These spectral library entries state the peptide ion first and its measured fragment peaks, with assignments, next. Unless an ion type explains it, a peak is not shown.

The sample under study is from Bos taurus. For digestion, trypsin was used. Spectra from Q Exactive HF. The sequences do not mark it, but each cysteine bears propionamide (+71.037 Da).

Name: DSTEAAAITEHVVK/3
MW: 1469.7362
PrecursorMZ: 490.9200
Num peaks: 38
102.06 14 E immonium
110.07 18 H immonium
115.09 14 int. AA-CO
129.10 25 y1-H2O
130.09 18 y1-NH3
143.08 26 int. AA
147.11 34 y1
173.09 11 int. EA-CO
175.07 77 a2
185.06 9 b2-H2O
201.09 9 int. EA
203.07 27 b2
203.10 27 int. TE-CO
213.09 18 int. TE-H2O
214.12 17 int. AAA
231.10 41 int. TE
246.18 14 y2
267.11 9 int. EH
272.12 10 int. EAA
284.12 9 int. TEA-H2O
286.10 21 b3-H2O
302.13 22 int. TEA
345.25 8 y3
356.70 12 y6 2+
368.16 11 int. TEH
413.24 16 y7 2+
448.76 18 y8 2+
467.23 21 int. TEHV
482.31 21 y4
484.28 18 y9 2+
519.80 19 y10 2+
575.32 9 y11-H2O 2+
611.35 19 y5
712.40 100 y6
825.48 37 y7
896.52 32 y8
967.55 19 y9
1038.59 15 y10
Match probability: 0.99

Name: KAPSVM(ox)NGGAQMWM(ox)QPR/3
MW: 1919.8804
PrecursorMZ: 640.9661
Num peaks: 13
159.09 58 W immonium
175.12 65 y1
272.17 63 y2
400.23 41 y3
401.20 40 b8 2+
465.23 35 b10 2+
547.26 63 y4
669.35 37 y5-CH4SO
733.35 100 y5
752.32 41 b14-H2O 2+
858.41 33 b9
864.39 81 y6
1057.53 76 b11
Match probability: 0.99